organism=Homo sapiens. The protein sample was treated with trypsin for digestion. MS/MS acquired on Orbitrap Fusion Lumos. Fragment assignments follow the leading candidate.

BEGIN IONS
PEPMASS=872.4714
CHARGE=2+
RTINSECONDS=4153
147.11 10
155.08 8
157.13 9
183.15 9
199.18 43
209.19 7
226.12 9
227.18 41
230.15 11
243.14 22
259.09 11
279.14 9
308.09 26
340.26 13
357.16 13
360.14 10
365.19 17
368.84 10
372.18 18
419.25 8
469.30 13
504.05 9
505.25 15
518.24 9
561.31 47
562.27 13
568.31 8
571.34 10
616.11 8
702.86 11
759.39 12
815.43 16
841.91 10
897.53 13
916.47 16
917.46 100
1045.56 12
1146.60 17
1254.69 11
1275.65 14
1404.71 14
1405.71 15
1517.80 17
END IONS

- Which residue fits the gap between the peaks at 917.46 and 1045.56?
  Gap of 128.10 observed, consistent with residue mass 128.09 for lysine (K).

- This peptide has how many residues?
  15 amino acid residues.

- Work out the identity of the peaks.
  917.46 y8
561.31 y5
199.18 a2
227.18 b2
243.14 internal-IE
372.18 internal-IEE
365.19 y3
1146.60 y10
1405.71 y12 isotope
1275.65 y11
1404.71 y12
469.30 b4
357.16 internal-PC[Carbamidomethyl]V
340.26 b3
759.39 y13^2
1045.56 y9
230.15 internal-TK
702.86 y12^2
147.11 y1

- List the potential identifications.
  1. LIIEETKPC[Carbamidomethyl]VPVSMK - confident, 99%

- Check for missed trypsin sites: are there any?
  No.